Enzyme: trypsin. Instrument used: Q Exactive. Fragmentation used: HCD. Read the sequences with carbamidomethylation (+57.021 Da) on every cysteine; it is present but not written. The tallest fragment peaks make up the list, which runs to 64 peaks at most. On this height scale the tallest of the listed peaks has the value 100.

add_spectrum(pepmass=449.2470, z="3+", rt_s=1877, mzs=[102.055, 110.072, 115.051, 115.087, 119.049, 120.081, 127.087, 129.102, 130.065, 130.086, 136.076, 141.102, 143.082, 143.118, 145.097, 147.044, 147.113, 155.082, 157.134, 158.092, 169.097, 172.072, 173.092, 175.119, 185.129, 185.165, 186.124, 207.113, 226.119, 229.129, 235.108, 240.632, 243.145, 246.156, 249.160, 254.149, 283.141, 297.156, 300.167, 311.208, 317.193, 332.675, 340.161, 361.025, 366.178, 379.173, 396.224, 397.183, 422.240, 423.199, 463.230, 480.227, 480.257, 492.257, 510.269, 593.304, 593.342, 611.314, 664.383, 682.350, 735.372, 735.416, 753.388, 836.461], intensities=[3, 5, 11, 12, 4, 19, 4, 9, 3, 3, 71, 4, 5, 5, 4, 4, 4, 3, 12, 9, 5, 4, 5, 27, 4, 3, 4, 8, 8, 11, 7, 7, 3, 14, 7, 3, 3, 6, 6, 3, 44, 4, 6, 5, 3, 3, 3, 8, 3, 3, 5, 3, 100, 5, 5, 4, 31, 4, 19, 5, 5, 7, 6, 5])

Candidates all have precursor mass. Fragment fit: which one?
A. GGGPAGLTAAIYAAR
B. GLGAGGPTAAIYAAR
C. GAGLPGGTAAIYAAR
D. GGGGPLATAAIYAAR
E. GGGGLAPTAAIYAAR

The answer is A, GGGPAGLTAAIYAAR. Tally of matched b and y ions: 17 for A, 13 for B, 14 for C, 15 for D and 15 for E.

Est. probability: 0.99
Peak annotations:
115.05,b2
115.09,int. AA-CO
127.09,int. GP-CO
136.08,imm. Y
141.10,int. PA-CO
143.08,int. AA
145.10,int. TA-CO
155.08,int. GP
157.13,int. AI-CO
158.09,y1-NH3
169.10,int. PA
172.07,b3
173.09,int. TA
175.12,y1
185.13,int. AI
207.11,int. YA-CO
226.12,int. GPA
229.13,y2-NH3
235.11,int. YA
240.63,y4 2+
246.16,y2
283.14,int. GGPA
300.17,y3-NH3
317.19,y3
340.16,b5
379.17,b6-H2O
397.18,b6
463.23,y4-NH3
480.26,y4
492.26,b7-H2O
510.27,b7
593.30,b8-H2O
593.34,y5
611.31,b8
664.38,y6
682.35,b9
735.37,b10-H2O
735.42,y7
753.39,b10
836.46,y8